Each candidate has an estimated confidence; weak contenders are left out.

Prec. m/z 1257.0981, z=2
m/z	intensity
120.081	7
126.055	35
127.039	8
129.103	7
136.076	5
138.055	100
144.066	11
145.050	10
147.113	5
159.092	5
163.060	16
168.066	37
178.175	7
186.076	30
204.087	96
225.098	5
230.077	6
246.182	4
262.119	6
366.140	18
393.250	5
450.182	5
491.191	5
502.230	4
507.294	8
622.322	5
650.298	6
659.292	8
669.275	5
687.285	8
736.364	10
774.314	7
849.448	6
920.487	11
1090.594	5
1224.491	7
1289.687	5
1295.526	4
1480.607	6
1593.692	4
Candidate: FNSNSHSSTFDAGAGIALNDNFVK
How sure: 99%
Other candidates: n/a
PTMs: none
Chemical formula: C109H161N31O38
Monoisotopic mass: 2512.1619 Da
Explained intensity: 26%
Backbone bonds with an ion: 15 of 23
Precursor neutral mass: 2512.182 Da
Peak identities: 920.487 -> y8; 736.364 -> y6; 507.294 -> y4; 659.292 -> a6; 687.285 -> b6; 120.081 -> immonium F; 774.314 -> b7; 1224.491 -> b11; 129.103 -> y1-18; 849.448 -> y7; 1480.607 -> b15; 262.119 -> b2; 1090.594 -> y10; 147.113 -> y1; 622.322 -> y5; 1289.687 -> y13; 491.191 -> NDNF internal; 393.250 -> y3; 669.275 -> b6-18; 246.182 -> y2; 1295.526 -> b12; 1593.692 -> b16

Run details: Sample conditions: organism: Mus musculus; material: brain; treatment: sialidase. The enzyme used for digestion was trypsin. How were the spectra acquired? On Orbitrap Fusion Lumos, using HCD.